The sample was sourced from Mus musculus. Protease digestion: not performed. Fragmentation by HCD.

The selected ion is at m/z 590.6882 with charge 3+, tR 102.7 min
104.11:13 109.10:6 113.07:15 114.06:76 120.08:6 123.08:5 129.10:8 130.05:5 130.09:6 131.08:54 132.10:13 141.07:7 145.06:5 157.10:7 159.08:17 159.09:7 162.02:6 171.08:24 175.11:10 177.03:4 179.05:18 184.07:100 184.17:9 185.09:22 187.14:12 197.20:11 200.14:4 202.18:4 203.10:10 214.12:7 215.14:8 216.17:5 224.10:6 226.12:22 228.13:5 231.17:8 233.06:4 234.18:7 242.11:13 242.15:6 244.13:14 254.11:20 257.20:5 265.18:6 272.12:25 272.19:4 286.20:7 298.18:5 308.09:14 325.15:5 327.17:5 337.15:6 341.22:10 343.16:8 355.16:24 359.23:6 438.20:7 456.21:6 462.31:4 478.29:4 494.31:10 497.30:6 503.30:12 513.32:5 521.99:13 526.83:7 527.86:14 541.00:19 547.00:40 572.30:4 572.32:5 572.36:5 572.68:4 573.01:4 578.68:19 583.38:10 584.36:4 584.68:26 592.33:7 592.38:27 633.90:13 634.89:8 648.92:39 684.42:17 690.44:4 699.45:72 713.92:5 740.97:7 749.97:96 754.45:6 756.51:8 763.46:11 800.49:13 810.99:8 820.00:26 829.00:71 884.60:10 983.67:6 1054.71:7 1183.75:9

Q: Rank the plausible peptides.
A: (ac)-AGTTTIEAVKRKIQVL (confidence 0.99)

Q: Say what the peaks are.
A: y13++ = 749.97, b1+ = 114.06, y12++ = 699.45, y15++ = 829.00, internal-GT-CO = 131.08, y11++ = 648.92, y10++ = 592.38, y15-H2O++ = 820.00, precursor-H2O+++ = 584.68, b3+ = 272.12, b4-H2O+ = 355.16, b2+ = 171.08, internal-TT-H2O = 185.09, b3-H2O+ = 254.11, internal-GT = 159.08, a3+ = 244.13, y9++ = 527.86, y1+ = 132.10, y14++ = 800.49, internal-TI-CO = 187.14, internal-TT = 203.10, internal-TT-CO = 175.11, y7+ = 884.60, y3-H2O+ = 341.22, y10+ = 1183.75, internal-TI = 215.14, y2+ = 231.17, y6+ = 756.51, y13-H2O++ = 740.97, y9+ = 1054.71, internal-GT-H2O = 141.07, y3+ = 359.23, b5-H2O+ = 456.21, internal-IQ = 242.15, y8+ = 983.67, internal-QV = 228.13, y12-H2O++ = 690.44, internal-QV-CO = 200.14

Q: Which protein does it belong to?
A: Tropomyosin 3, related sequence 7 (Tpm3-rs7, D3Z2H9), residues 2 to 17.

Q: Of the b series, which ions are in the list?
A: b1, b2 and b3.

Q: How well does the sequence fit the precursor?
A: Since the calculated m/z is 590.6876, the error works out to +1.0 ppm.